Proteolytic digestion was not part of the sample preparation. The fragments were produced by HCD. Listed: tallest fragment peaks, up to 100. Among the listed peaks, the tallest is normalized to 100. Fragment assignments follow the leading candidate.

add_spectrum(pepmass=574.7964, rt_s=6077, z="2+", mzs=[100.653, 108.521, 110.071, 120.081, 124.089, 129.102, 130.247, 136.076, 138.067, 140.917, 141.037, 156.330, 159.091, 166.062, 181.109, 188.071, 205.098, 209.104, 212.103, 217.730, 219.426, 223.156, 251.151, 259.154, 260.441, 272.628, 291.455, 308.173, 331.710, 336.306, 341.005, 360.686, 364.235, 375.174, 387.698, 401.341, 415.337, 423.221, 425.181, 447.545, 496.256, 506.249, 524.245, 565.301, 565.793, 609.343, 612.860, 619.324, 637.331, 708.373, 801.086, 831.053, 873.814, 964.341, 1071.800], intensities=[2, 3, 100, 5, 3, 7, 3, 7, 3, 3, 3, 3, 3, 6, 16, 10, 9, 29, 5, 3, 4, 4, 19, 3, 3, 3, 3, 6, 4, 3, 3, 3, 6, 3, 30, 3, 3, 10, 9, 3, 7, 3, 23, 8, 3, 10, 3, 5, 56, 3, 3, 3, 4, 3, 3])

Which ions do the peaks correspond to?
y1 205.10 | b2 209.10 | b4 425.18 | b5 524.25 | b6 637.33 | b7++ 387.70 | b8++ 423.22 | b6-H2O 619.32 | a2 181.11 | a5 496.26 | p-H2O++ 565.79 | internal LH-CO 223.16 | internal LH 251.15 | internal HAV 308.17 | imm. H 110.07 | imm. W 159.09

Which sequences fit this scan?
HATDVLHAVW, 0.99

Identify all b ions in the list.
b2, b4, b5, b6, b7 and b8.

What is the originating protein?
cGMP-inhibited 3',5'-cyclic phosphodiesterase 3A (PDE3A, Q14432), residues 756 to 765 (other genes whose proteins hold it: 1).

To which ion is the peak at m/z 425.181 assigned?
The signal at m/z 425.181 is annotated b4: the first 4 residues (HATD), charge 1+.